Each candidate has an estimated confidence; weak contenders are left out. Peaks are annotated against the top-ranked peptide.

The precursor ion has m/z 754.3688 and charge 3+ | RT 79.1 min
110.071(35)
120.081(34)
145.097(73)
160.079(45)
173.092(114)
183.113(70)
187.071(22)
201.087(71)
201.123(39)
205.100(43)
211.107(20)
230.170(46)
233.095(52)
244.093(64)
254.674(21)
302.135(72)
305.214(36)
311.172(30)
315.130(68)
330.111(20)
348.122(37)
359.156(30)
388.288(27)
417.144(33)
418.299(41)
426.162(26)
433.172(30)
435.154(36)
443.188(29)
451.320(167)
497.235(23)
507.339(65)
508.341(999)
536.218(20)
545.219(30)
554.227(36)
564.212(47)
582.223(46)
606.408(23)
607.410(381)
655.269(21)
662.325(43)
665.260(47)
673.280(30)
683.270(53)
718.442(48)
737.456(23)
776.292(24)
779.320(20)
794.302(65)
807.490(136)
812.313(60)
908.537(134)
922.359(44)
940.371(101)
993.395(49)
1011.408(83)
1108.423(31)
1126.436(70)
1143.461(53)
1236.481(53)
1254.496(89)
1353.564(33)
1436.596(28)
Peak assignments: immonium F 120.08, internal TA-CO 145.10, internal TA 173.09, internal VT-H2O 183.11, internal AD 187.07, internal AE 201.09, internal VT 201.12, a2 205.10, b2 233.10, internal DQ 244.09, y2 2+ 254.67, internal TAE 302.14, tag ion 305.21, internal QAD 315.13, b3-H2O 330.11, b3 348.12, internal TEQ 359.16, b4-H2O 417.14, b4 435.15, internal QADQ 443.19, y1 451.32, y2 508.34, a5 554.23, b5-H2O 564.21, b5 582.22, y3 607.41, b6-H2O 665.26, b6 683.27, y4-H2O 718.44, b7-H2O 794.30, y5 807.49, b7 812.31, y6 908.54, b8-H2O 922.36, b8 940.37, b9-H2O 993.40, b9 1011.41, b10-H2O 1108.42, b10 1126.44, b11-H2O 1236.48, b11 1254.50, b12 1353.56, b13-H2O 1436.60
Suggested sequence: MTDSFTEQADQVTAEVGK[+304.2071], probability 0.99
Modifications: a TMTpro tag on K18; Error: -0.4 ppm; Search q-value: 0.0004; From protein: Dihydropteridine reductase (Qdpr, P11348); Residues: 53-70

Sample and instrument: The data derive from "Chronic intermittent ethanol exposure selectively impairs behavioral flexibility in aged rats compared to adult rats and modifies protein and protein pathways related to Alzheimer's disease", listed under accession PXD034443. Organism: Rattus norvegicus. Sample conditions: material: hippocampus; time: young adult (8 weeks old at start); tmt mix: ethanol gavage and water gavage rats; fraction: 8. Protease for the digest: trypsin. The instrument was Q Exactive HF.